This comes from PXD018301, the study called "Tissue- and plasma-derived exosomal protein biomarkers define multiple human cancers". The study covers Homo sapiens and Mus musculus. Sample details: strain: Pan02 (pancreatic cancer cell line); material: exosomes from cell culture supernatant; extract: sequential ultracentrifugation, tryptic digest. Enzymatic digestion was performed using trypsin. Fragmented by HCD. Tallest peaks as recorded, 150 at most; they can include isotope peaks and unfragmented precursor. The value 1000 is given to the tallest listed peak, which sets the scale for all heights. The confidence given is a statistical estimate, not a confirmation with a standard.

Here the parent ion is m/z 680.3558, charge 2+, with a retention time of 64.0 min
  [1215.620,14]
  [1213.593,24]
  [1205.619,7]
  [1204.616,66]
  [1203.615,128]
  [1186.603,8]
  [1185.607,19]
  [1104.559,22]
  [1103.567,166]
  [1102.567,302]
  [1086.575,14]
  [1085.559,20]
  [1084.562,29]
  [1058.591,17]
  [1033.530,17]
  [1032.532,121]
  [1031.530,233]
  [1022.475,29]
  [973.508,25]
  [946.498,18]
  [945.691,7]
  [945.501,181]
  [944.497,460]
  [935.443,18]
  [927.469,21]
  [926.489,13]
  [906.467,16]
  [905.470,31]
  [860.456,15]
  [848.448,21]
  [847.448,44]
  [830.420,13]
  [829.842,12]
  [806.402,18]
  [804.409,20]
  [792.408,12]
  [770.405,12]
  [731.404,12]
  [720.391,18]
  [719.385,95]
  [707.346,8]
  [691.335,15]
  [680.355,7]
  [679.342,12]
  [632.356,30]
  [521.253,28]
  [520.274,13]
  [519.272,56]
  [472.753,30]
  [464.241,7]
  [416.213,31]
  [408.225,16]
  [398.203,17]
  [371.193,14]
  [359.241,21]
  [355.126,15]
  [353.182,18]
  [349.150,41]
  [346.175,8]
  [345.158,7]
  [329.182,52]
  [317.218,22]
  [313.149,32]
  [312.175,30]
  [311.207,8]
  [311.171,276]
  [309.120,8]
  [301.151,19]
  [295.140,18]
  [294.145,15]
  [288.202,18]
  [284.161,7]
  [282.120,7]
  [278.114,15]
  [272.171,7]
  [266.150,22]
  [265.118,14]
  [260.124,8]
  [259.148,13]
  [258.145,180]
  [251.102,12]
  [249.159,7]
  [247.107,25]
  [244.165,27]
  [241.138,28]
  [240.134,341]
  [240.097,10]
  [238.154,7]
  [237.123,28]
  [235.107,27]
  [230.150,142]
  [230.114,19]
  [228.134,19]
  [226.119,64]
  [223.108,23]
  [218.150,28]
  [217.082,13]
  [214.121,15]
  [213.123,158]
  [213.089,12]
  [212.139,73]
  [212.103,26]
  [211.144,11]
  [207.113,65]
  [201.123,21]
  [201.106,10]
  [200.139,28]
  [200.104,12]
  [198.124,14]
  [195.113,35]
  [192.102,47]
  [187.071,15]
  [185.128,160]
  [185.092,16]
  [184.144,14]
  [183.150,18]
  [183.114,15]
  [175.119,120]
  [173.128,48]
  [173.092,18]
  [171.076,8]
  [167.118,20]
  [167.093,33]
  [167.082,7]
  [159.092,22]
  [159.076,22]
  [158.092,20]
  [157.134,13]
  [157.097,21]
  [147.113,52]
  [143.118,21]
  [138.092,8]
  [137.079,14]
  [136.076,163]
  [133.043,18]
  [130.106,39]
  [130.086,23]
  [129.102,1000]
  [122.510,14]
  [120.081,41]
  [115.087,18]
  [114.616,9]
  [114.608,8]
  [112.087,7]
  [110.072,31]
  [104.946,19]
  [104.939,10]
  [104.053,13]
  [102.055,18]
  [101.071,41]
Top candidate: (cam)-VTASPQSLC(cam)ALR, probability 0.85; other, probability 0.15
Modified residues: carbamidomethylation on the N-terminus and carbamidomethylation on C9
Mass error: -0.4 ppm
Observed mass: 1358.697 Da
Fragment assignments: [(101.07, "imm(Q)"), (112.09, "imm(R-NH3)"), (129.10, "a1"), (130.11, "a1 isotope"), (133.04, "imm(C(cam))"), (157.10, "b1"), (157.13, "AL-CO internal"), (158.09, "y1-NH3"), (159.08, "AS internal"), (167.08, "SP-H2O internal"), (173.09, "TA internal"), (173.13, "SL-CO internal"), (175.12, "y1"), (183.11, "SL-H2O internal"), (185.09, "SP internal"), (185.13, "AL internal"), (198.12, "PQ-CO internal"), (201.12, "SL internal"), (226.12, "PQ internal"), (230.15, "a2"), (240.13, "b2-H2O"), (241.14, "b2-H2O isotope"), (258.15, "b2"), (259.15, "b2 isotope"), (260.12, "TAS internal"), (288.20, "y2"), (295.14, "SPQ-H2O internal"), (311.17, "b3-H2O"), (312.18, "b3-H2O isotope"), (313.15, "SPQ internal"), (329.18, "b3"), (345.16, "LC(cam)A internal"), (359.24, "y3"), (398.20, "b4-H2O"), (416.21, "b4"), (464.24, "y8-NH3++"), (472.75, "y8++"), (519.27, "y4"), (520.27, "y4 isotope"), (632.36, "y5"), (680.36, "p++"), (719.39, "y6"), (720.39, "y6 isotope"), (830.42, "y7-NH3"), (847.45, "y7"), (848.45, "y7 isotope"), (926.49, "y8-H2O"), (927.47, "y8-NH3"), (944.50, "y8"), (945.50, "y8 isotope"), (946.50, "y8 2nd isotope"), (1031.53, "y9"), (1032.53, "y9 isotope"), (1033.53, "y9 2nd isotope"), (1084.56, "y10-H2O"), (1085.56, "y10-H2O isotope"), (1102.57, "y10"), (1103.57, "y10 isotope"), (1203.62, "y11"), (1204.62, "y11 isotope"), (1205.62, "y11 2nd isotope")]